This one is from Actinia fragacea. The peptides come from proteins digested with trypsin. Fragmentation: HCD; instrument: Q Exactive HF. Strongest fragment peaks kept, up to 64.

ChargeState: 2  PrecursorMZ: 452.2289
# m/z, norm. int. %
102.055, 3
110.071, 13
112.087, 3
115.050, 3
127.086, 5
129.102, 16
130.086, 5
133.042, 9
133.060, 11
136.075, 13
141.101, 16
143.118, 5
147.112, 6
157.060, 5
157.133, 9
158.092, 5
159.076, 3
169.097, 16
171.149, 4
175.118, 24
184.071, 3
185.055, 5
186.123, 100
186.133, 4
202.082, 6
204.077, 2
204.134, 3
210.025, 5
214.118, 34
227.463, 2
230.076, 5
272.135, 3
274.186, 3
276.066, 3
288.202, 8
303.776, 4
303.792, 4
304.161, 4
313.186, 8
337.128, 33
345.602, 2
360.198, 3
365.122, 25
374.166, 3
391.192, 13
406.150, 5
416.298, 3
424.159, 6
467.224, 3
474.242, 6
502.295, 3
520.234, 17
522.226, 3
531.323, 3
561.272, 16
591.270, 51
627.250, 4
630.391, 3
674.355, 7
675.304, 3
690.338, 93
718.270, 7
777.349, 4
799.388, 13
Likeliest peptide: NVVAESER
Confidence in the match: confident
Competing matches: none found
Formula: C36H62N12O15 | Calculated monoisotopic mass: 902.4458 Da | Mass error: -2.8 ppm | Share of listed intensity explained: 51% | Bond coverage: 6 of 7 | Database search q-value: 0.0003 | Source protein: MAGUK p55 subfamily member 6-like isoform X1 (LOC116295784, A0A6P8HW41) | Protein positions: 497-504 | Order taken from the database: N1-V2
Fragment ions:
ion	m/z
y1	175.12
y2	304.16
y3	391.19
y4	520.23
y5	591.27
y6	690.34
b2	214.12
b3	313.19
y1-NH3	158.09
y3-NH3	374.17
a2	186.12
immonium E	102.06
immonium R-NH3	112.09